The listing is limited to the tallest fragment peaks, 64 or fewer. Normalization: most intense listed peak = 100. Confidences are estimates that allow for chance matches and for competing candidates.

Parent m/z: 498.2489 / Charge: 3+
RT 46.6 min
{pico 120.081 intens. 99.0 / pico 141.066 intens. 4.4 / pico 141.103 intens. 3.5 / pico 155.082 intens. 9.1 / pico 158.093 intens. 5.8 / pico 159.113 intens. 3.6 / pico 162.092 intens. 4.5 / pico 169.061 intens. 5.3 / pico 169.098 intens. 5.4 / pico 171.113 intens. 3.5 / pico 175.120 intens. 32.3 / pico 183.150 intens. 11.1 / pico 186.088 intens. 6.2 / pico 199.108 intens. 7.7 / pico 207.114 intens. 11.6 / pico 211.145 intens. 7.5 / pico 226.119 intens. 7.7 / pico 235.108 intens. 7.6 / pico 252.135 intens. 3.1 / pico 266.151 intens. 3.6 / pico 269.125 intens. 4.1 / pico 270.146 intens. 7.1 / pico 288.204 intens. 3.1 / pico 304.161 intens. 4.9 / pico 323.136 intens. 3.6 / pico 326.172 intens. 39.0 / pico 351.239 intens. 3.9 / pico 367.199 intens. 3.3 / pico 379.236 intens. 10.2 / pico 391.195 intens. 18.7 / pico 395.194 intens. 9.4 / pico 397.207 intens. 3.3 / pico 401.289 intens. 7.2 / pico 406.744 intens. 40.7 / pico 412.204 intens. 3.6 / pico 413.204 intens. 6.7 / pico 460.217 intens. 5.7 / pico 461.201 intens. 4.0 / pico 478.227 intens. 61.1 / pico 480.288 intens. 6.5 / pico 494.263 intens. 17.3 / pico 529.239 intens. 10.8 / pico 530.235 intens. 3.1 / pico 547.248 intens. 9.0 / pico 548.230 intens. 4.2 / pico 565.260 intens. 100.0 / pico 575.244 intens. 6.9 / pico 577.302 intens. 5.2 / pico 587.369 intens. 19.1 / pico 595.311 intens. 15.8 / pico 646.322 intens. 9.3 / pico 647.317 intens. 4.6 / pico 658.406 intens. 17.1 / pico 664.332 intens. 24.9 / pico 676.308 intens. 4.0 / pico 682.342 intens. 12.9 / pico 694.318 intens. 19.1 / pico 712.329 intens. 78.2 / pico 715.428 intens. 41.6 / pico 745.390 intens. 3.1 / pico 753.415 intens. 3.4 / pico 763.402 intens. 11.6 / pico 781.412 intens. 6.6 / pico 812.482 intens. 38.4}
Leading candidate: TPAPLDSVFSSSER
Confidence in the match: 99%
Mass error: +2.9 ppm
Explained intensity: 71%
Bond coverage: 12 of 13
Source protein: Vitamin K-dependent protein C (PROC, P04070)
Protein's organism: Homo sapiens
Neutral mass: 1491.725 Da
Order taken from the database: T1-P2
Matched peaks:
{pico 120.081 intens. 99.0 = F immonium / pico 141.066 intens. 4.4 = none / pico 141.103 intens. 3.5 = internal-PA-CO / pico 155.082 intens. 9.1 = none / pico 158.093 intens. 5.8 = y1-NH3 / pico 159.113 intens. 3.6 = none / pico 162.092 intens. 4.5 = none / pico 169.061 intens. 5.3 = none / pico 169.098 intens. 5.4 = internal-PA / pico 171.113 intens. 3.5 = a2 / pico 175.120 intens. 32.3 = y1 / pico 183.150 intens. 11.1 = internal-PL-CO / pico 186.088 intens. 6.2 = none / pico 199.108 intens. 7.7 = b2 / pico 207.114 intens. 11.6 = internal-FS-CO / pico 211.145 intens. 7.5 = internal-PL / pico 226.119 intens. 7.7 = none / pico 235.108 intens. 7.6 = internal-FS / pico 252.135 intens. 3.1 = b3-H2O / pico 266.151 intens. 3.6 = internal-PAP / pico 269.125 intens. 4.1 = none / pico 270.146 intens. 7.1 = b3 / pico 288.204 intens. 3.1 = none / pico 304.161 intens. 4.9 = y2 / pico 323.136 intens. 3.6 = none / pico 326.172 intens. 39.0 = internal-PLD / pico 351.239 intens. 3.9 = none / pico 367.199 intens. 3.3 = b4 / pico 379.236 intens. 10.2 = internal-PAPL / pico 391.195 intens. 18.7 = y3 / pico 395.194 intens. 9.4 = none / pico 397.207 intens. 3.3 = internal-APLD / pico 401.289 intens. 7.2 = none / pico 406.744 intens. 40.7 = none / pico 412.204 intens. 3.6 = none / pico 413.204 intens. 6.7 = internal-PLDS / pico 460.217 intens. 5.7 = y4-H2O / pico 461.201 intens. 4.0 = y4-NH3 / pico 478.227 intens. 61.1 = y4 / pico 480.288 intens. 6.5 = b5 / pico 494.263 intens. 17.3 = internal-PAPLD / pico 529.239 intens. 10.8 = none / pico 530.235 intens. 3.1 = none / pico 547.248 intens. 9.0 = y5-H2O / pico 548.230 intens. 4.2 = y5-NH3 / pico 565.260 intens. 100.0 = y5 / pico 575.244 intens. 6.9 = none / pico 577.302 intens. 5.2 = b6-H2O / pico 587.369 intens. 19.1 = none / pico 595.311 intens. 15.8 = b6 / pico 646.322 intens. 9.3 = none / pico 647.317 intens. 4.6 = none / pico 658.406 intens. 17.1 = none / pico 664.332 intens. 24.9 = b7-H2O / pico 676.308 intens. 4.0 = none / pico 682.342 intens. 12.9 = b7 / pico 694.318 intens. 19.1 = y6-H2O / pico 712.329 intens. 78.2 = y6 / pico 715.428 intens. 41.6 = none / pico 745.390 intens. 3.1 = none / pico 753.415 intens. 3.4 = a8 / pico 763.402 intens. 11.6 = b8-H2O / pico 781.412 intens. 6.6 = b8 / pico 812.482 intens. 38.4 = none}

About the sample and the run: The biological source of the sample is Homo sapiens. Tandem mass spectra were obtained by HCD.